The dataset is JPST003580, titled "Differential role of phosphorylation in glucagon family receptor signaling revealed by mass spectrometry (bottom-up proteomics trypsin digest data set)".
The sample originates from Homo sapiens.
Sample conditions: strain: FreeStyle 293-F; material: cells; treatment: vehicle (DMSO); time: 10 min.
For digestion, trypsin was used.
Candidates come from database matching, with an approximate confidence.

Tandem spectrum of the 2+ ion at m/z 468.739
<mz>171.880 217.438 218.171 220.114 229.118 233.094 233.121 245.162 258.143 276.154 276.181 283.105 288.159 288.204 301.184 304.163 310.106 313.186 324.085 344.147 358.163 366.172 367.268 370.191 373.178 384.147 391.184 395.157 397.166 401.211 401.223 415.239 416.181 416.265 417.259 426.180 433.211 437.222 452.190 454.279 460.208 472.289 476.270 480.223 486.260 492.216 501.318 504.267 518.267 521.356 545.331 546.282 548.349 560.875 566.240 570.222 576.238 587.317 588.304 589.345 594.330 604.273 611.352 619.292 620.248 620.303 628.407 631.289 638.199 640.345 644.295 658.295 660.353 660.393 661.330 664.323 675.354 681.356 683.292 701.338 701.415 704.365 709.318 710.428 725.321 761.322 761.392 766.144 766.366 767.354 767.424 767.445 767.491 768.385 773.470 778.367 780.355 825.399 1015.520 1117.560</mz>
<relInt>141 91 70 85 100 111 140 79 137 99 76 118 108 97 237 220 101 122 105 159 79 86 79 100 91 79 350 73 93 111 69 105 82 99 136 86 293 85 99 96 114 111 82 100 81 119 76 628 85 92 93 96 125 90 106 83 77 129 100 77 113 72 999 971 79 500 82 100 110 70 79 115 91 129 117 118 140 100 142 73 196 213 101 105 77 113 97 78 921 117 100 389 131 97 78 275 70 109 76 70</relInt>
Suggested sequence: [Carbamidomethyl]-LFDLDEK, 0.90
Modified residues: carbamidomethylation on the N-terminus | Formula: C42H65N9O15 | Bond coverage: 5 of 6 | Protein: Protein SAAL1 (SAAL1, Q96ER3) | Protein positions: 210-216 | Order not fixed by the main ion series: E6-K7
Peaks accounted for: 258.14 y2-18 | 276.15 y2 | 344.15 int. DLD | 358.16 int. LDE | 373.18 y3-18 | 391.18 y3 | 433.21 b3 | 486.26 y4-18 | 504.27 y4 | 546.28 b4 | 619.29 y5 | 661.33 b5 | 766.37 y6